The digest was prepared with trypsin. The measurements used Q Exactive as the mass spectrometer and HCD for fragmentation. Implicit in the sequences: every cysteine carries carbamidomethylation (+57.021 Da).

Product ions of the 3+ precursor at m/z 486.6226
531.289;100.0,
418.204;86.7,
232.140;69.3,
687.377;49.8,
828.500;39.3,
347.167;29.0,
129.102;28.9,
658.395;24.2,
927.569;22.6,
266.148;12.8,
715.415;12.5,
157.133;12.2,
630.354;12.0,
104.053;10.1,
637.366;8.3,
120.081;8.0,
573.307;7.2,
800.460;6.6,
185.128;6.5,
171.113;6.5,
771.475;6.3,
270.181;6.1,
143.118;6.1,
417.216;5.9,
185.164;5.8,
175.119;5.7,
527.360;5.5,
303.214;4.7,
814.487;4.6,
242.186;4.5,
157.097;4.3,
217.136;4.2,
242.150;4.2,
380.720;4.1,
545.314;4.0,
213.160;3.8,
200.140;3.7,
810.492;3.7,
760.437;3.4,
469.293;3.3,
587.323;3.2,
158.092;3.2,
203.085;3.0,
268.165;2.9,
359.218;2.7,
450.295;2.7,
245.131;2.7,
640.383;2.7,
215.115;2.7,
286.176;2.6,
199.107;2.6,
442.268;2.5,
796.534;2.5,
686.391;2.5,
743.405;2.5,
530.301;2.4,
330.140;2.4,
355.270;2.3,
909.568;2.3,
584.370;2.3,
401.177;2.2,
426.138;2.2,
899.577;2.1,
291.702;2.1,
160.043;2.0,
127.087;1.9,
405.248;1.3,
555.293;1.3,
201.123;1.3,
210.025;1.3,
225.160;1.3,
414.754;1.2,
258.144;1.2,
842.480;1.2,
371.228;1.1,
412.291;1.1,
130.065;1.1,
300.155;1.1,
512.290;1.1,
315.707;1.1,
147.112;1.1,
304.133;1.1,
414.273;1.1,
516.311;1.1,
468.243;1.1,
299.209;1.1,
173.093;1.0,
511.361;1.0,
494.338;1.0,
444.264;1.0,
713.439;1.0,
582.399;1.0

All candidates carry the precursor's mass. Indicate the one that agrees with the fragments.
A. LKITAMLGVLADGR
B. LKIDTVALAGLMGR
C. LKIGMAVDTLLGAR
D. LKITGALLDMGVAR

Option A. The matched b and y ions number 17 for A, 7 for B, 5 for C and 4 for D.

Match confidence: 0.98
What each peak is:
ion	m/z
y5	531.289
y4	418.204
y2	232.140
y7	687.377
b8	828.500
y3	347.167
internal GV-CO	129.102
b6	658.395
b9	927.569
y5²⁺	266.148
internal LA-CO	157.133
y6	630.354
immonium M	104.053
y8	800.460
internal LA	185.128
internal LG	171.113
b7	771.475
internal LGV	270.181
internal LG-CO	143.118
internal ITAM	417.216
internal VL-CO	185.164
y1	175.119
b5	527.360
b2	242.186
internal GV	157.097
internal ML-CO	217.136
internal VL	213.160
b8-H2O	810.492
y1-NH3	158.092
internal AM	203.085
internal ITA-H2O	268.165
internal ML	245.131
b6-H2O	640.383
y2-NH3	215.115
internal ITA	286.176
y3-NH3	330.140
b3	355.270
y4-NH3	401.177
a9	899.577
b2-NH3	225.160
b8²⁺	414.754
internal LAD	300.155
internal TAM	304.133
internal KITA	414.273
internal TA	173.093